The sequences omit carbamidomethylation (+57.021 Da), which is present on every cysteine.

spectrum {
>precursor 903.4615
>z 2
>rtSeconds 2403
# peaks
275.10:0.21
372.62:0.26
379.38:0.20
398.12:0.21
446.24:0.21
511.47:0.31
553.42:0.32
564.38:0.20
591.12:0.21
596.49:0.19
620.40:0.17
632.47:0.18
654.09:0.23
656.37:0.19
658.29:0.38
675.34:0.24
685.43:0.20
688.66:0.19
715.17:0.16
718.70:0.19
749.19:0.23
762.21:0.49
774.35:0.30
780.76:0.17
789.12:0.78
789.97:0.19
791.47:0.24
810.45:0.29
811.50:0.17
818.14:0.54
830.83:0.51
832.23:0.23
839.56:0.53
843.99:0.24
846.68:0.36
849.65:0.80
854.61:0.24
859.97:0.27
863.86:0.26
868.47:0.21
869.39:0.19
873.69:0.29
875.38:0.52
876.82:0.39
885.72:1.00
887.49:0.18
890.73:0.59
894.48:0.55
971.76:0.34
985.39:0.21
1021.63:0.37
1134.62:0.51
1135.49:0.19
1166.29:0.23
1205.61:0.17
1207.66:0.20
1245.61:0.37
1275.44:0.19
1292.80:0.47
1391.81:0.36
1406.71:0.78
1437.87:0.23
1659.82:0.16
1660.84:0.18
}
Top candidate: TQAVNSANSQFFINHK
Match probability: 99%
Not ruled out: nothing close
PTMs: none; Molecular formula: C79H120N24O25; Calculated monoisotopic mass: 1804.8856 Da; Error: +12.6 ppm; Share of listed intensity explained: 27%; Cleavages seen: 10 of 15; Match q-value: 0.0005
Assigned peaks:
ion	m/z
y(12)	1406.71
y(14)(2+)	789.12
precursor-H2O(2+)	894.48
b(15)(2+)	830.83
y(9)	1134.62
y(11)	1292.80
y(5)	658.29
y(4)	511.47
b(9)	873.69
y(3)	398.12
y(9) iso1	1135.49
b(15) iso1	1660.84
y(10)	1205.61
b(15)	1659.82

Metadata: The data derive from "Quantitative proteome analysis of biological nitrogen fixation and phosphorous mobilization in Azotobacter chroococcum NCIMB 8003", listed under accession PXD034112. Digestion of the proteins employed trypsin. MS/MS on Orbitrap Fusion, fragmentation by CID. Low-resolution MS/MS; allow 0.5 m/z on fragment masses.